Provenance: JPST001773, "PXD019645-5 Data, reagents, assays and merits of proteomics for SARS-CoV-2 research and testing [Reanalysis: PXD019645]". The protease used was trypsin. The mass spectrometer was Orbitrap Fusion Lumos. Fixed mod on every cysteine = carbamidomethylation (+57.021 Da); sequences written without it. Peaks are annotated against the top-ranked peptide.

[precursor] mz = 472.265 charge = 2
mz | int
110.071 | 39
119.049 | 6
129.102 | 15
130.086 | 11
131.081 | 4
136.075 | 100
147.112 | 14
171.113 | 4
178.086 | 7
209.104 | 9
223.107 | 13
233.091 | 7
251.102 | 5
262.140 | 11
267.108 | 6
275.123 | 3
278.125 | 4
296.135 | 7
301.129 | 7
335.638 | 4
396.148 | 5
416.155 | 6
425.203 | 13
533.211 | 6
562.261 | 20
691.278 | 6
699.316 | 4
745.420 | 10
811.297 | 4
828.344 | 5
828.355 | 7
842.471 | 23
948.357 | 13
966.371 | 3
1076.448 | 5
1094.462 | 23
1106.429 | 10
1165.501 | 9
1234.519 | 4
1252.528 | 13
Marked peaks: {"147.112": "y1 +K", "745.420": "y6", "842.471": "y7 +P", "129.102": "y1-H2O", "130.086": "y1-NH3", "171.113": "a2"}
Assignment: TPNLENKK
Est. probability: 90%
Bond coverage: 3 of 7
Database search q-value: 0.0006
Neutral mass: 942.515 Da
Stretches of unproven order: N3-K7